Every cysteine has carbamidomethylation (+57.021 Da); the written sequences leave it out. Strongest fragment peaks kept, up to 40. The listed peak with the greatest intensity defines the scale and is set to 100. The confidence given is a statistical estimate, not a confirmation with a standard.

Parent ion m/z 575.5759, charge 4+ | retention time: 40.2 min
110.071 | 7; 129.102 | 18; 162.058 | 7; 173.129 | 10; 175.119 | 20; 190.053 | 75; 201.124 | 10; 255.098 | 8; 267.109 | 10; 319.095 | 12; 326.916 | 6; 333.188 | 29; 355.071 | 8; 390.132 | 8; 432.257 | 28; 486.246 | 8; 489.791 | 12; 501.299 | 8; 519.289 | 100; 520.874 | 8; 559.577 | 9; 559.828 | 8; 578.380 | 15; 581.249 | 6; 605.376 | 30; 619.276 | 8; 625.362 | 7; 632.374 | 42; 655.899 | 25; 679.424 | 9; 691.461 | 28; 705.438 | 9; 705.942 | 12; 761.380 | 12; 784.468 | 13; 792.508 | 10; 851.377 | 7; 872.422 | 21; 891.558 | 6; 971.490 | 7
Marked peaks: 162.058 (a1); 173.129 (internal TV-28); 175.119 (y1); 190.053 (b1); 201.124 (internal TV); 255.098 (b2-64); 319.095 (b2); 333.188 (y3); 390.132 (b3); 432.257 (y4); 486.246 (b9-18^2); 519.289 (y5); 559.577 (precursor-64^4); 559.828 (precursor-64^4 iso1); 578.380 (internal PRKPV); 605.376 (y11^2); 619.276 (b5); 632.374 (y6); 655.899 (y12^2); 691.461 (internal PRKPVL); 705.438 (y13^2); 705.942 (y13^2 iso1); 784.468 (y15^2); 872.422 (b8-18); 971.490 (b9-18)
Assignment: (ac)-M(ox)EAKTLGTVTPRKPVLSVSAR
Confidence in the match: 0.99
Lower-ranked matches: none close
Cleavages seen: 13 of 20 | Protein: Cyclin-dependent kinase 2-interacting protein (CINP, Q9BW66) | Location: 1-21 | Taxon: Homo sapiens | Observed mass: 2298.274 Da

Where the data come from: The material is from Homo sapiens. Proteolysis was carried out with trypsin. These are HCD spectra.